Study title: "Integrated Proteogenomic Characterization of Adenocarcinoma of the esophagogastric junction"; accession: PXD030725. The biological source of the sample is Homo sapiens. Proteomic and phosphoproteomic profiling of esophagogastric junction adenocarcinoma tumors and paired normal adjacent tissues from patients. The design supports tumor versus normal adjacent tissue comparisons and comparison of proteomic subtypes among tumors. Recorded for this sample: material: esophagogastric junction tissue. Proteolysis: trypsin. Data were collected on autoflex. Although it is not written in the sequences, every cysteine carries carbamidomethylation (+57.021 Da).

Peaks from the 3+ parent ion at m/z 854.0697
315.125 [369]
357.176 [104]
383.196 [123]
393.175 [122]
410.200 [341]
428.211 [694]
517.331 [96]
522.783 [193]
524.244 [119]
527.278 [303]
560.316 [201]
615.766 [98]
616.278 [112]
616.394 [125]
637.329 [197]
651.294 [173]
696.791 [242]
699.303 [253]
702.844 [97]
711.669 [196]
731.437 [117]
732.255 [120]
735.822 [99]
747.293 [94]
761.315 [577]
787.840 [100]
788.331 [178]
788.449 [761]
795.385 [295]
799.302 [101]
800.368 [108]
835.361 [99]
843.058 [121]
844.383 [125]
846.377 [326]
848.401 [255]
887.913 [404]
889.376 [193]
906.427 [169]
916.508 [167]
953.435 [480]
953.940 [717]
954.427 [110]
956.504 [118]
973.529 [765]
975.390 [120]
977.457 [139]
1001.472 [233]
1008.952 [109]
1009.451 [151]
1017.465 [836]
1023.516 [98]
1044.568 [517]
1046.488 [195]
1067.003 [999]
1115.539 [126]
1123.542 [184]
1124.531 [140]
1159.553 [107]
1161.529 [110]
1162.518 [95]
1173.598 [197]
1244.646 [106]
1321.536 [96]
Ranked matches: {"ENALVQMADGNQAQLAMSHLN[-17.0265]GHK": 0.25}
Peak assignments:
y20++: 1067.003
y19++: 1017.465
y18++ isotope: 953.940
b4: 428.211
y18++: 953.435
y17++: 887.913
b3: 315.125
b4-H2O: 410.200
b5: 527.278
prec-NH3+++: 848.401
b6-H2O: 637.329
y21++: 1123.542
y8: 906.427
y19-NH3++ isotope: 1009.451
y9: 977.457
b9-H2O: 954.427
y19-NH3++: 1008.952